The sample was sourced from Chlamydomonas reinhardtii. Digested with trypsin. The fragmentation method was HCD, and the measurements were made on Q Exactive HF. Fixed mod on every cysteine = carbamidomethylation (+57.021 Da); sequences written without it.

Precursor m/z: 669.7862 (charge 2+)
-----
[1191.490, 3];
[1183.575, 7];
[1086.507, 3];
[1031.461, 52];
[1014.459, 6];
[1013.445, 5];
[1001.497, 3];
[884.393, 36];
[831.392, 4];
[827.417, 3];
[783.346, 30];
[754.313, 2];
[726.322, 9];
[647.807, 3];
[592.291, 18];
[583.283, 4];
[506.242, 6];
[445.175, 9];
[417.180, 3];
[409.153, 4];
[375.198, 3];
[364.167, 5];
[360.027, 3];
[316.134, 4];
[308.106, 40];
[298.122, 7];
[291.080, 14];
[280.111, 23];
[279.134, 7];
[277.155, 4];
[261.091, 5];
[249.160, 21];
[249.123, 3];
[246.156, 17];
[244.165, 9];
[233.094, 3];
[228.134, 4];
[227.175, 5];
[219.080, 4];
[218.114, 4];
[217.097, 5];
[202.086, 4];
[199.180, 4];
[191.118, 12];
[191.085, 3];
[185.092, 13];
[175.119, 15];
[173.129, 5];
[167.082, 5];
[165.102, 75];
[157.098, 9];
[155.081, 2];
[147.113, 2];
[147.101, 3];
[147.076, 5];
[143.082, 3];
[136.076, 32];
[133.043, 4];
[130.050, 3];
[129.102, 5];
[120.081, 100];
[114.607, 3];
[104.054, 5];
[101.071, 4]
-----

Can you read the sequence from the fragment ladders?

For precursor m/z 669.7862 and charge 2+: neutral mass 1337.558 Da.

The y series goes from the C-terminus, and its starting value is water plus a proton (19.018):
y1 175.119: +156.101 = R
y2 246.156: +71.037 = A
y3 375.198: +129.042 = E
y4 506.242: +131.044 = M
y6 726.322: +220.080 = tentatively G + Y, order unknown
y7 783.346: +57.024 = G
y8 884.393: +101.047 = T
y9 1031.461: +147.068 = F
y10 1191.490: +160.029 = C(+57.02)
The whole peptide (MH+) lies 147.08 above the last y ion, matching F

The steps fix FCFTG(220.080 Da)MEAR, where a mass stands for residues that they leave open.

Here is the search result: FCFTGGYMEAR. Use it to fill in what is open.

220.080 Da is GY, whose residues add up to 220.085.
Whole peptide: calculated 1337.553 Da, measured 1337.558.

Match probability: 99%
Fragment assignments:
imm. M: 104.05
imm. F: 120.08
imm. C(cam): 133.04
imm. Y: 136.08
y1: 175.12
internal ME-CO: 233.09
y2: 246.16
internal FT: 249.12
internal ME: 261.09
a2: 280.11
b2: 308.11
y3: 375.20
internal CFT: 409.15
y4: 506.24
y6: 726.32
y7: 783.35
y8: 884.39
y9-H2O: 1013.45
y9: 1031.46
y10: 1191.49